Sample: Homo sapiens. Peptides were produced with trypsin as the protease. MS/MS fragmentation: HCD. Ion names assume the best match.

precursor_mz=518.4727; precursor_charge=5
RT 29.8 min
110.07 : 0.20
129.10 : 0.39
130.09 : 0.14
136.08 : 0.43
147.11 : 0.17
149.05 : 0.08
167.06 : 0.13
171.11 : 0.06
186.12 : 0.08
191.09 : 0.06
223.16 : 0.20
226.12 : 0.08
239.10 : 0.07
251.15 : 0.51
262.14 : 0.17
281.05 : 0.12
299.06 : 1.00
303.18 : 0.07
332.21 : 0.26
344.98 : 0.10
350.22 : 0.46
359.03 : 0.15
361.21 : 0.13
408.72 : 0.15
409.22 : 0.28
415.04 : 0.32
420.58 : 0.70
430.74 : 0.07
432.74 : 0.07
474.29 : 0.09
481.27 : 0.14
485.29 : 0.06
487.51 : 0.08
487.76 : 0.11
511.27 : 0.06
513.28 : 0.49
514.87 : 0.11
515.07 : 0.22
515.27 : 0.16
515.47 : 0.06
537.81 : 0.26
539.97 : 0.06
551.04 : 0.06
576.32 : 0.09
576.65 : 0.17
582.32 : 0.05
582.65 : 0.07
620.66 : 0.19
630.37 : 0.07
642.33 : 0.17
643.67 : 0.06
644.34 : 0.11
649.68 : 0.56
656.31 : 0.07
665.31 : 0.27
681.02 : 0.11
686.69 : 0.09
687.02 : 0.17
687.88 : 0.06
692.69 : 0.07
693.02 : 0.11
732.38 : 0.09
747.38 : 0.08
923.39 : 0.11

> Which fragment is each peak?
147.11 is y1 | 262.14 is y2 | 361.21 is y3 | 474.29 is y4 | 732.38 is y6 | 430.74 is y7++ | 481.27 is y8++ | 537.81 is y9++ | 630.37 is y11++ | 420.58 is y11+++ | 687.88 is y12++ | 582.32 is y15+++ | 620.66 is y16+++ | 649.68 is y17+++ | 692.69 is y18+++ | 251.15 is b2 | 350.22 is b3 | 513.28 is b4 | 642.33 is b5 | 665.31 is b11++ | 129.10 is y1-H2O | 130.09 is y1-NH3 | 332.21 is b3-H2O | 656.31 is b11-H2O++ | 223.16 is a2 | 485.29 is a4 | 514.87 is parent-H2O^5 | 515.07 is parent-NH3^5 | 186.12 is int GK | 110.07 is imm. H | 136.08 is imm. Y | 515.27 is parent-NH3^5 isotope | 515.47 is parent-NH3^5 2nd isotope | 582.65 is y15+++ isotope | 693.02 is y18+++ isotope

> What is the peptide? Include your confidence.
  HLVYESDQNKDGKLTKEEIVDK 99%